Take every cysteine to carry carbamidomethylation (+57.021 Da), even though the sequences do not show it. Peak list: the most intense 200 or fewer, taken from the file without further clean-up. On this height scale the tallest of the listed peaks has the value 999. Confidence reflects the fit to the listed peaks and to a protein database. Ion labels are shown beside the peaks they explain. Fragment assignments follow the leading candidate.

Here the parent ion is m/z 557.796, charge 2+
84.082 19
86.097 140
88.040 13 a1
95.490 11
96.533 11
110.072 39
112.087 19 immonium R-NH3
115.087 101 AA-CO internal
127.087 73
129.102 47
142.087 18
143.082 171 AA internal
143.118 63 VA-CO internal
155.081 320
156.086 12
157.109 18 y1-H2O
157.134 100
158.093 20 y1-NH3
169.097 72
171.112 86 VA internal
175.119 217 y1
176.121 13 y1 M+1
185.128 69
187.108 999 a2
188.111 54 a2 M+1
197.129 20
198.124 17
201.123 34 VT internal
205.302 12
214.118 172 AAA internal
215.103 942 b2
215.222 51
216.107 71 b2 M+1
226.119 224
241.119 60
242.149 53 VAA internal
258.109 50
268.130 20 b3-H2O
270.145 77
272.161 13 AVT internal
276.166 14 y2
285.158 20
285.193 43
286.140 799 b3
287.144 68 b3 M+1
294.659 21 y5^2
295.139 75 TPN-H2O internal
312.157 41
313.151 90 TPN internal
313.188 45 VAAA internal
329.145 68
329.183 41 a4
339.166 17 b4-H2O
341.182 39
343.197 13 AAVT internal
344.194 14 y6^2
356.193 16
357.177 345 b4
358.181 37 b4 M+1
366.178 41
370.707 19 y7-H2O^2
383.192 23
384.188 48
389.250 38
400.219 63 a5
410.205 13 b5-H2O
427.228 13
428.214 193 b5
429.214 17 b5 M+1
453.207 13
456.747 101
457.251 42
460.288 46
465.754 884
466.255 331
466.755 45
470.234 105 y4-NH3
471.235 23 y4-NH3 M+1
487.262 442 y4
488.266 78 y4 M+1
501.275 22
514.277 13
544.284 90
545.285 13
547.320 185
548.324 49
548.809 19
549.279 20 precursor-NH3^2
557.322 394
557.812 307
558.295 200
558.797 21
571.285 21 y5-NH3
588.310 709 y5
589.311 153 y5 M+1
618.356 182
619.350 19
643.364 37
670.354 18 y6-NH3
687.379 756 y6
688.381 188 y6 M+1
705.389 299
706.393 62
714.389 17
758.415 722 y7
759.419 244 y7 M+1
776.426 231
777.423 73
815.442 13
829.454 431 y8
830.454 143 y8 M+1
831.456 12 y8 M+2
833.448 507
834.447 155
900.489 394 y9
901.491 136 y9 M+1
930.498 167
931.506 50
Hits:
- DVAAAVTPNTR (prob. 99%)
PTMs: none
Calculated monoisotopic mass: 1113.5778 Da
Source protein: Aminotransferase (FRAAL0507, Q0RTB9)
Organism: Frankia alni
Neutral mass: 1113.577 Da
Further peaks fit a co-eluting peptide: LAPGASASATLR, 2+, precursor 557.81. Ions: b2 (185.128), y3 (389.250), y4 (460.288), y5 (547.320), y6 (618.356), y7 (705.389), y8 (776.426), y9 (833.448), y10 (930.498)

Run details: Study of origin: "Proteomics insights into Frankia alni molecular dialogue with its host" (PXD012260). Biological source: Frankia alni ACN14a. The sample: strain: ACN14a. Protease used: trypsin. Acquired on Q Exactive.